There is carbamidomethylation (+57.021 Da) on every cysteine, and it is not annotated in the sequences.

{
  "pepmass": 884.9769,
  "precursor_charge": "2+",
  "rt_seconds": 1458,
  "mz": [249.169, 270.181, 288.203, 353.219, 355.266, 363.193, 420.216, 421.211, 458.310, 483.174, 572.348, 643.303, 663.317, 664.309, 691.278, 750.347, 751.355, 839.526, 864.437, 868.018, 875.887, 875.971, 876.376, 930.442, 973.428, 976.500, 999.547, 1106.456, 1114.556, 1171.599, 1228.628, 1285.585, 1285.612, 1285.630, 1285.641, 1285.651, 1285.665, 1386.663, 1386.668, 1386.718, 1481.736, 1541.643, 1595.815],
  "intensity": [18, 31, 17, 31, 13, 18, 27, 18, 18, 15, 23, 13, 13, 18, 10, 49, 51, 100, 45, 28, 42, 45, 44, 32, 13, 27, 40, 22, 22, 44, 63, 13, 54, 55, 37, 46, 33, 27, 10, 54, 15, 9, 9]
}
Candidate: IGVLTGGGDCPGLNAVIR
ID confidence: 99%
Also possible: -
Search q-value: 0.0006
Measured neutral mass: 1767.939 Da
Order not fixed by the main ion series: I1-V3, P11-L13, A15-V16, I17-R18
Peak annotations: 839.526 = y8, 1228.628 = y12, 1285.630 = y13, 875.971 = parent-18^2, 1171.599 = y11, 999.547 = y9, 930.442 = b10, 270.181 = b3, 572.348 = y5, 1114.556 = y10, 458.310 = y4, 288.203 = y2, 1481.736 = b16, 1386.668 = y14

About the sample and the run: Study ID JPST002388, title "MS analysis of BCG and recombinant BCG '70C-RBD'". Sample conditions: organism: Mycobacterium bovis BCG; medium: Sauton medium; extract: SDS-PAGE gel band, in-gel trypsin digest. Peptides were produced with trypsin as the protease. Spectra from TripleTOF 5600.